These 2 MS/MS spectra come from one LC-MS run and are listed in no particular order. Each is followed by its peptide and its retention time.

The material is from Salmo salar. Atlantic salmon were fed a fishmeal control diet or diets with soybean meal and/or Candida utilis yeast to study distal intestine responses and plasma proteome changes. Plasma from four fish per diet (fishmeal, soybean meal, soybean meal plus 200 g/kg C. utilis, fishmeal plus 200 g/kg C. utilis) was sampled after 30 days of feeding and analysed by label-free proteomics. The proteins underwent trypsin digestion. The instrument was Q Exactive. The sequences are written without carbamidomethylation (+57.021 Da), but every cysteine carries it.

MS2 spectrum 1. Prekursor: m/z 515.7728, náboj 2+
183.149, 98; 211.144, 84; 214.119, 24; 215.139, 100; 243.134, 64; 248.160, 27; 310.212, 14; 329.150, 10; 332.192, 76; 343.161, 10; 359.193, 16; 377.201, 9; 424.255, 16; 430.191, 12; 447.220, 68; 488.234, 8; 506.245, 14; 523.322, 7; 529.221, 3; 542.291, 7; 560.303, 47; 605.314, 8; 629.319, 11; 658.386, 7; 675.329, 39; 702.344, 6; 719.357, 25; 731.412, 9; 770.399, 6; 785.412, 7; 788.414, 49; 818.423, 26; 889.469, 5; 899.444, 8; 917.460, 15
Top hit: LEIDLN[Deamidated]GQK, 0.98
Interpreted peaks:
215.139: a2
243.134: b2
332.192: y3
430.191: y4-NH3
447.220: y4
560.303: y5
675.329: y6
770.399: y7-H2O
788.414: y7
899.444: y8-H2O
917.460: y8
Retention time: 61.7 min

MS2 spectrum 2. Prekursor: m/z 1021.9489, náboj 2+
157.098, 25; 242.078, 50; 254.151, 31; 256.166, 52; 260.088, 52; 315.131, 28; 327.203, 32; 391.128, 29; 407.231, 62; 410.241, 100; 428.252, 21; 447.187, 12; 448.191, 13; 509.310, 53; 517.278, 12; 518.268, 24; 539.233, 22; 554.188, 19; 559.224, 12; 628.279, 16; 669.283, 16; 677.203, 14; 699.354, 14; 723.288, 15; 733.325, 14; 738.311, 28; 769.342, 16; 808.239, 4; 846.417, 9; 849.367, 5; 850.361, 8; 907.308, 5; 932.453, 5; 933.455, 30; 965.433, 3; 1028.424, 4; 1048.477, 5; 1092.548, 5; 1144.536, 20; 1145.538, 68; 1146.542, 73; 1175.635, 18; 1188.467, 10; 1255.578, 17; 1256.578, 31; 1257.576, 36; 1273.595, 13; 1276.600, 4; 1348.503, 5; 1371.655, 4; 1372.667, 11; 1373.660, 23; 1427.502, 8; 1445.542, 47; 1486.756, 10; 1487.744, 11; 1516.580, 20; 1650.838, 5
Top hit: [Carbamyl]-IVATVAPCCSGDMVTCMK, 0.85
Interpreted peaks:
157.098: b1
242.078: int SGD-H2O
256.166: b2
260.088: int SGD
327.203: b3
391.128: int SGDM
410.241: b4-H2O
428.252: b4
509.310: b5-H2O
539.233: y4
677.203: int PCCSGD
769.342: y6
1028.424: y9
1445.542: y12
1516.580: y13
Retention time: 109.0 min